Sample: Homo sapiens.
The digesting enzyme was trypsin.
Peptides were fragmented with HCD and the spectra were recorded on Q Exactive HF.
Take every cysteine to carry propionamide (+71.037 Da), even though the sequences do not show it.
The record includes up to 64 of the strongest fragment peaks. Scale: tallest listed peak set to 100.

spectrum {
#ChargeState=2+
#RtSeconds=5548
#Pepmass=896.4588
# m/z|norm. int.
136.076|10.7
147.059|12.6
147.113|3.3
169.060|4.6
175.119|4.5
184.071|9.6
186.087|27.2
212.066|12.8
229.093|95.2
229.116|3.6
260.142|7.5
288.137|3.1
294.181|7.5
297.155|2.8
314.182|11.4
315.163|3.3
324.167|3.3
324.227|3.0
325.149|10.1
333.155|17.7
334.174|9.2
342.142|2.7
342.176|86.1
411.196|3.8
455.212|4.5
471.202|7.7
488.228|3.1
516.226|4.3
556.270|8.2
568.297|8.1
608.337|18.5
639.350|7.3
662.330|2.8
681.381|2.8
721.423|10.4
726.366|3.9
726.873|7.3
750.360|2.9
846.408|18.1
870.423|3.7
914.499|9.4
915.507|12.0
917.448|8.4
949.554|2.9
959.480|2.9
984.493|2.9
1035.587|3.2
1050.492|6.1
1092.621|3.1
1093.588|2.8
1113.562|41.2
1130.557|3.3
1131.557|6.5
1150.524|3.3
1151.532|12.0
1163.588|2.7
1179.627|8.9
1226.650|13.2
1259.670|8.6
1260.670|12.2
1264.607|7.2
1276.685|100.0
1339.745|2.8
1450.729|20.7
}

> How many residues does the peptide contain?
Number of residues: 16.

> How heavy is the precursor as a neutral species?
From (m/z − 1.00728) × 2 we get 1790.903 Da.

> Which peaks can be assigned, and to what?
1276.685 → y12
229.093 → b2
342.176 → b3
1450.729 → y13
608.337 → y5
212.066 → b2-NH3
1260.670 → y12-NH3 isotope
314.182 → a3
721.423 → y6
325.149 → b3-NH3
1179.627 → y11
1259.670 → y12-NH3
556.270 → PSGSNI internal
294.181 → y2
260.142 → LC-CO internal
516.226 → b4
324.167 → b3-H2O
147.113 → y1
1035.587 → y9
288.137 → LC internal
488.228 → a4
1092.621 → y10

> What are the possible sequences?
1) NNLCPSGSNIISNLFK, probability 99%

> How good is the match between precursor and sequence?
With a calculated m/z of 896.4565, the error comes to +2.5 ppm.

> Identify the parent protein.
CD81 antigen (CD81, P60033), residues 172 to 187.

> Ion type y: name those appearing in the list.
y1, y2, y5, y6, y9, y10, y11, y12 and y13.

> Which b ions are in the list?
b2, b3 and b4.